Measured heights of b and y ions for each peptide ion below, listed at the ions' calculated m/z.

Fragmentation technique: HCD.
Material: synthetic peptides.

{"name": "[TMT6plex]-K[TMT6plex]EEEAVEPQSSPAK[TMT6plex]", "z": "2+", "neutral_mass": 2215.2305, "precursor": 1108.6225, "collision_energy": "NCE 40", "mz": [544.366, 1045.593, 943.541, 376.276, 1273.704, 974.556, 1144.661, 587.428, 631.398, 718.430, 845.513, 716.471, 637.356, 1072.584, 447.313, 1242.689, 1498.815, 1500.774], "relInt": [100, 74, 71, 69, 69, 66, 50, 41, 30, 30, 27, 24, 16, 10, 9, 5, 5, 4], "ion": ["y3", "b5", "y7", "y1", "b7", "b4", "b6", "b1", "y4", "y5", "b3", "b2", "b7²⁺", "y8", "y2", "y10", "b9", "y12"]}

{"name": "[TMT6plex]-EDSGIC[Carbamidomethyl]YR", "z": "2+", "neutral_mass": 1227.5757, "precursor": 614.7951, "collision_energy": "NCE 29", "mz": [755.350, 474.240, 731.377, 891.408, 175.119, 870.377, 359.213, 1054.471, 618.293, 338.182, 498.213, 668.318, 561.272], "relInt": [100, 95, 48, 41, 36, 21, 20, 16, 15, 8, 7, 6, 3], "ion": ["y6", "b2", "b5", "b6", "y1", "y7", "b1", "b7", "b4", "y2", "y3", "y5", "b3"]}

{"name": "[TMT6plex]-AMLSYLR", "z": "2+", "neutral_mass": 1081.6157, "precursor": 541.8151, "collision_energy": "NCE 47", "mz": [175.119, 432.248, 632.364, 545.332, 301.207, 288.203, 538.298, 451.266, 782.423, 651.382, 795.427], "relInt": [100, 73, 66, 59, 51, 9, 9, 7, 6, 5, 5], "ion": ["y1", "b2", "b4", "b3", "b1", "y2", "y4", "y3", "y6", "y5", "b5"]}

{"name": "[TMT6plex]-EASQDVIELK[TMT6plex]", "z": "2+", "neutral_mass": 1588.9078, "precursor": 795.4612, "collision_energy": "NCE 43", "mz": [760.367, 359.213, 376.276, 489.360, 859.436, 430.250, 618.402, 1101.562, 731.486, 972.520, 517.282, 830.555, 645.341, 945.582, 1231.710, 1214.647, 1160.672], "relInt": [100, 52, 48, 37, 37, 26, 26, 19, 18, 16, 14, 12, 11, 7, 5, 4, 3], "ion": ["b5", "b1", "y1", "y2", "b6", "b2", "y3", "b8", "y4", "b7", "b3", "y5", "b4", "y6", "y9", "b9", "y8"]}